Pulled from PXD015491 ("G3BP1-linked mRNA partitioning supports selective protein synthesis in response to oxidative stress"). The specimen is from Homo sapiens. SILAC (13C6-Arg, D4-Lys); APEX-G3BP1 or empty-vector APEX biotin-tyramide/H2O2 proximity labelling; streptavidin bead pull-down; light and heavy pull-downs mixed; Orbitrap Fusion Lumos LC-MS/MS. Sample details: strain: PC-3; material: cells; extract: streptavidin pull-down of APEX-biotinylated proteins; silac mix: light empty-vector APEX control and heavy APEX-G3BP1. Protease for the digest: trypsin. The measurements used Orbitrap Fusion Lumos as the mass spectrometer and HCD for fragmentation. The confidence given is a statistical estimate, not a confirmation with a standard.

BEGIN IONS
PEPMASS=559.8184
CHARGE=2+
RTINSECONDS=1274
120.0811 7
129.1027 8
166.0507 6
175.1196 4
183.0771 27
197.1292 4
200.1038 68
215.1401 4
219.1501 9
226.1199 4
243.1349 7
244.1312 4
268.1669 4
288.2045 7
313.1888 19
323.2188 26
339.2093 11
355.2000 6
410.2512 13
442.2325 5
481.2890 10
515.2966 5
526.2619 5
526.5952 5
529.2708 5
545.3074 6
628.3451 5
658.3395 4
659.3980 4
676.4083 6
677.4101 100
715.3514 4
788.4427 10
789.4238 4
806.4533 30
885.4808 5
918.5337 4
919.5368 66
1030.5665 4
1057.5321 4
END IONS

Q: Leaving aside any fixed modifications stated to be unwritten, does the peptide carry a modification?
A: Yes. On the peptide: a heavy SILAC label on K11.

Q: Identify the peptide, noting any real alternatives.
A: AQLEPVASPAK[Label:13C(6)15N(2)] [firm]

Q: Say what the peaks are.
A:
183.0771: b2-NH3
197.1292: int PV
200.1038: b2
215.1401: int LE-CO
243.1349: int LE
268.1669: int PVA
313.1888: b3
323.2188: y3
339.2093: y7^2
355.2000: int PVAS
410.2512: y4
442.2325: b4
481.2890: y5
515.2966: y10-H2O^2
659.3980: y7-H2O
677.4101: y7
788.4427: y8-H2O
789.4238: y8-NH3
806.4533: y8
919.5368: y9
1030.5665: y10-NH3

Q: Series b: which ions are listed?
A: b2, b3 and b4.